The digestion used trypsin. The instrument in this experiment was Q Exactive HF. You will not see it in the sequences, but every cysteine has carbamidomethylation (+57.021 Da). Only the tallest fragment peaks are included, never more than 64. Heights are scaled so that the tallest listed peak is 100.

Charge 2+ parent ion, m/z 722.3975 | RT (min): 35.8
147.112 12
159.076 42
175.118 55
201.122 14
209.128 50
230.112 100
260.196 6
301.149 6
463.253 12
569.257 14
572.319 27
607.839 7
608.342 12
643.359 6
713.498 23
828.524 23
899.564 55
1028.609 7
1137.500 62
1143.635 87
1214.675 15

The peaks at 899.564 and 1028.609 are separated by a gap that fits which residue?
It works out to 129.045, which fits glutamate (E) (residue mass 129.043).

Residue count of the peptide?
The peptide has 14 residues.

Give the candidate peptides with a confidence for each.
1. SAAAN[Deamidated]EADLALIKR: 99%

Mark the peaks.
159.076 -> b2; 175.118 -> y1; 230.112 -> b3; 301.149 -> b4; 572.319 -> y10(2+); 607.839 -> y11(2+); 643.359 -> y12(2+); 713.498 -> y6; 828.524 -> y7; 899.564 -> y8; 1028.609 -> y9; 1143.635 -> y10; 1214.675 -> y11

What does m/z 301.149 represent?
That peak, m/z 301.149, is b4: the first 4 residues (SAAA), charge 1+.

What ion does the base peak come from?
What appears at m/z 230.112 is b3, namely the first 3 residues (SAA), charge 1+.

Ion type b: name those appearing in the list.
b2, b3 and b4.